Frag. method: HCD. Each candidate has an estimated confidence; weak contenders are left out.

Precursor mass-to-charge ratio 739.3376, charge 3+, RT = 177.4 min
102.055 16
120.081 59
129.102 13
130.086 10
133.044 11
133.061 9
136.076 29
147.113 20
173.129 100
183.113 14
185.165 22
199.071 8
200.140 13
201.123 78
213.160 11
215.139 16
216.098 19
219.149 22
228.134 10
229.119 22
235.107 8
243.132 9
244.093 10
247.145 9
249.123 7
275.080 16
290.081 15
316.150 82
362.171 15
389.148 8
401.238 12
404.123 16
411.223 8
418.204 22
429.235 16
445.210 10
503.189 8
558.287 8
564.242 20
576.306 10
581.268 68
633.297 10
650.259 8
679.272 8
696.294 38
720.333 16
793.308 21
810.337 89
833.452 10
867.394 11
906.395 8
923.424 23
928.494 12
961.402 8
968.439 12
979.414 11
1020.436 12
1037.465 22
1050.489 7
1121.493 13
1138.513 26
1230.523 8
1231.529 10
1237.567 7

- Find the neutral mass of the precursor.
  2214.991 Da, the result of (m/z minus 1.00728) times 3.

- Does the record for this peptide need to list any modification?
  Yes, the following: carbamidomethylation on C7.

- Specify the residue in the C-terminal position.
  Asparagine, i.e. N.

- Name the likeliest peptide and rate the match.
  SLDLFNC[Carbamidomethyl]EVTNLNDYREN
Assignment confidence: confident

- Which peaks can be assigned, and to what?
  173.129 -> a2, 810.337 -> y6, 316.150 -> b3, 201.123 -> b2, 581.268 -> y4, 120.081 -> Imm-F, 696.294 -> y5, 136.076 -> Imm-Y, 1138.513 -> y9, 923.424 -> y7, 418.204 -> y3, 1037.465 -> y8, 229.119 -> internal-LD, 793.308 -> y6-NH3, 564.242 -> y4-NH3, 216.098 -> internal-TN, 102.055 -> Imm-E, 429.235 -> b4, 275.080 -> internal-NC[Carbamidomethyl], 404.123 -> internal-NC[Carbamidomethyl]E, 290.081 -> internal-C[Carbamidomethyl]E, 183.113 -> b2-H2O, 1121.493 -> y9-NH3, 200.140 -> internal-NL-CO, 401.238 -> a4, 1020.436 -> y8-NH3, 979.414 -> b8, 133.044 -> Imm-C(cam), 576.306 -> b5, 228.134 -> internal-NL, 244.093 -> y2-H2O, 133.061 -> y1, 906.395 -> y7-NH3, 679.272 -> y5-NH3, 503.189 -> internal-NC[Carbamidomethyl]EV, 389.148 -> internal-C[Carbamidomethyl]EV, 558.287 -> b5-H2O, 961.402 -> b8-H2O, 411.223 -> b4-H2O

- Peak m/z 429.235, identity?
  What appears at m/z 429.235 is b4, namely the first 4 residues (SLDL), charge 1+.

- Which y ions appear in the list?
  y1, y3, y4, y5, y6, y7, y8 and y9.